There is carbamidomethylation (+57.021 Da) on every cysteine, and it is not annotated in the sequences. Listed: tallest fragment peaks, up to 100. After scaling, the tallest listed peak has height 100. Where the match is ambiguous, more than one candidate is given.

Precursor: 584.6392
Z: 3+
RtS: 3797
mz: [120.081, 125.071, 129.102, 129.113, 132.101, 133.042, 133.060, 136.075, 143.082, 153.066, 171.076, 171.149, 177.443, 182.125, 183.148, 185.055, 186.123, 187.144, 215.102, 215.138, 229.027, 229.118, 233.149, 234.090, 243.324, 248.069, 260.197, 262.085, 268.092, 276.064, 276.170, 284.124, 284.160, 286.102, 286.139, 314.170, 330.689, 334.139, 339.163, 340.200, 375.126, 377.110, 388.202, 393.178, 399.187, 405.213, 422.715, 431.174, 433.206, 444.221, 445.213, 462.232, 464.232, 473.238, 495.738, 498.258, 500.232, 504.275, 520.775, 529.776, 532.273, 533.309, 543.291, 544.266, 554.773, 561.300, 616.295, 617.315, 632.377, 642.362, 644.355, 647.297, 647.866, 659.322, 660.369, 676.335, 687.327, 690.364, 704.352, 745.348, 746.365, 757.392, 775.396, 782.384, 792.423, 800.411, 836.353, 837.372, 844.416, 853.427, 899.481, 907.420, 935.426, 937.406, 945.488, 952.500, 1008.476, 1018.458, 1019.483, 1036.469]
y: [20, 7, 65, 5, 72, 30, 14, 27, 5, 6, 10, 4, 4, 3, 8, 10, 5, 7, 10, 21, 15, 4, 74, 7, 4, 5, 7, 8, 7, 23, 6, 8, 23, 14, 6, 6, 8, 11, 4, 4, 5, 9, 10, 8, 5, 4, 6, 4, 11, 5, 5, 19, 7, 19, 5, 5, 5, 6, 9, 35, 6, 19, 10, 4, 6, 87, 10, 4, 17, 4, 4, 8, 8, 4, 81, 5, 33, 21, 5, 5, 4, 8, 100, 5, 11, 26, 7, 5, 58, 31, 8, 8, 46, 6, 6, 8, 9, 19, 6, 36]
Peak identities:
y2	260.197
y6	690.364
y7	853.427
y8	952.500
b6	616.295
b7	687.327
b8	800.411
b9	899.481
y1-18	129.102
b3-18^2+	120.081
b4-18	340.200
imm(Y)	136.075
Plausible peptides: {"KAGTEEAIVYSDIDLK": "90%"}
Elemental formula: C77H126N18O28
Monoisotopic mass: 1750.8989 Da
Precursor error: -1.8 ppm
Backbone bonds with an ion: 6 of 15
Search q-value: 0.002
Source protein: Omega-amidase NIT2 (NIT2, Q9NQR4)
Protein positions: 234-249

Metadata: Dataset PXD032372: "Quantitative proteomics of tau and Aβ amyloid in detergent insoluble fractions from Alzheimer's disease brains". Organism of origin: Homo sapiens. Sample conditions: material: frontal cortex; clinical group: Alzheimer's disease. Digestion enzyme: Lys-N. Acquisition details: instrument Orbitrap Eclipse, fragmentation HCD.